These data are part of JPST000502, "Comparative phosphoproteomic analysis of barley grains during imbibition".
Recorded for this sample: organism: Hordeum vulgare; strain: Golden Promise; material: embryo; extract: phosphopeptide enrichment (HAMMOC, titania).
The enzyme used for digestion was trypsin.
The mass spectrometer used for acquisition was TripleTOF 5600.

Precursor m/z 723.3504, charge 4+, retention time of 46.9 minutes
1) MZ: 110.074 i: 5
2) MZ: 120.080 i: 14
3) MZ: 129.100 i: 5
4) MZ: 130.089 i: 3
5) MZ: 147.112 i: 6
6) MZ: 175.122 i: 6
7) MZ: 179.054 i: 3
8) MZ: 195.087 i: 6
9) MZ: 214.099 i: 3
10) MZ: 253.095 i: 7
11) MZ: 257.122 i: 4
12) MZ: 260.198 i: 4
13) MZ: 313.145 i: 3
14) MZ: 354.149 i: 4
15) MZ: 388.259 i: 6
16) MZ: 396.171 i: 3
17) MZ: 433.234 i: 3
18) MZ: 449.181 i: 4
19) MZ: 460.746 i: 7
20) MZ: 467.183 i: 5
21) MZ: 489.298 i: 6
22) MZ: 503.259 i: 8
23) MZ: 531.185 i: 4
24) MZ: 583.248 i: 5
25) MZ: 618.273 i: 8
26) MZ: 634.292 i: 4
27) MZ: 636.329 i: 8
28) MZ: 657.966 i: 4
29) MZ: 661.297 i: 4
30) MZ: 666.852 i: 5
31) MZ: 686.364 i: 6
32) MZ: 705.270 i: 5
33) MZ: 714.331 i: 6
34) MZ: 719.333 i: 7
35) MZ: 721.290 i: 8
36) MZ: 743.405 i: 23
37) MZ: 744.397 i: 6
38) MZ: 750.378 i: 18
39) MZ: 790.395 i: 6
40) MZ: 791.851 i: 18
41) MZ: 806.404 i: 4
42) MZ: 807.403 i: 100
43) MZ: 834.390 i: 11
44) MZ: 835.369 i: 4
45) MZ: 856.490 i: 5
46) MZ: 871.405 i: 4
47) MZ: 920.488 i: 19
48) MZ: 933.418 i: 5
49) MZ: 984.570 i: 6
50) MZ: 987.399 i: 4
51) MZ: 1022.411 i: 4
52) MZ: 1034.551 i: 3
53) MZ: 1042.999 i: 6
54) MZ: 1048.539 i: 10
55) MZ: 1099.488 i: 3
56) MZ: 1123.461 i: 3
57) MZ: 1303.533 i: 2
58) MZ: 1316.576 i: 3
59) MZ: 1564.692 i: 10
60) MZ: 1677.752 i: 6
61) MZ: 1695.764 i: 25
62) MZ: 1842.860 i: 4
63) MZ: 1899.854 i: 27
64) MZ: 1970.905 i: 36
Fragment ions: 110.07 is immonium H, 120.08 is immonium F, 130.09 is y1-NH3, 147.11 is y1, 257.12 is int QQ, 260.20 is y2, 388.26 is y4, 460.75 is y9^2, 489.30 is y5, 636.33 is y6, 714.33 is b22^3, 743.41 is y8-CH4SO, 750.38 is y7, 791.85 is b16^2, 807.40 is y8, 856.49 is y9-CH4SO, 920.49 is y9, 1048.54 is y11, 1564.69 is b16-H2O, 1677.75 is b17-H2O, 1695.76 is b17, 1842.86 is b18, 1899.85 is b19, 1970.91 is b20
Possible identities:
1) ETAGTHDADRGQQGTGLFGALGNM(ox)TGAIK (prob. 0.90)
Chemical formula: C119H192N38O44S; Precursor error: +1.7 ppm; Explained intensity: 66%; Precursor neutral mass: 2889.372 Da